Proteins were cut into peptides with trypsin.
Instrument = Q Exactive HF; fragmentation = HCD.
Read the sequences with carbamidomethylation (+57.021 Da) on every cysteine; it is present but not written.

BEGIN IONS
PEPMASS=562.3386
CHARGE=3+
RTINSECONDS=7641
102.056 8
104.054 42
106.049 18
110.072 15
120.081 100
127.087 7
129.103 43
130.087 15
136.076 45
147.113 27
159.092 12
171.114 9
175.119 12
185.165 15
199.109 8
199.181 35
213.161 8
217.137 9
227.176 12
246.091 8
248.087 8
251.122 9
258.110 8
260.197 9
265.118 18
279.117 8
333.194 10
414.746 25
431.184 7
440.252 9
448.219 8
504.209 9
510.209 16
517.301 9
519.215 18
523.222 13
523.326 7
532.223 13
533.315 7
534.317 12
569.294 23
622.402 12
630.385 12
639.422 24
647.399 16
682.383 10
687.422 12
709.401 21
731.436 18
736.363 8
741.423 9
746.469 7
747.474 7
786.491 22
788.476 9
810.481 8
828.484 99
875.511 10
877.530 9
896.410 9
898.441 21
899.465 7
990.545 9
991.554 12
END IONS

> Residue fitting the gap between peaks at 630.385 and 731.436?
Peak-to-peak difference 101.051; matches threonine (T), residue mass 101.048.

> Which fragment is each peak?
102.056 (immonium E), 120.081 (immonium F), 129.103 (y1-H2O), 130.087 (y1-NH3), 147.113 (y1), 260.197 (y2), 414.746 (y7++), 440.252 (internal PTIQ), 517.301 (y4), 569.294 (internal PTIQE), 622.402 (b6-NH3), 630.385 (y5), 639.422 (b6), 682.383 (internal PTIQEI), 731.436 (y6), 786.491 (b7), 810.481 (y7-H2O), 828.484 (y7)

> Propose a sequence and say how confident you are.
VKVVVNFAPTIQEIK, almost certain

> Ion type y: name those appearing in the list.
y1, y2, y4, y5, y6 and y7.

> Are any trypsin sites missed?
The count is 1, after K2.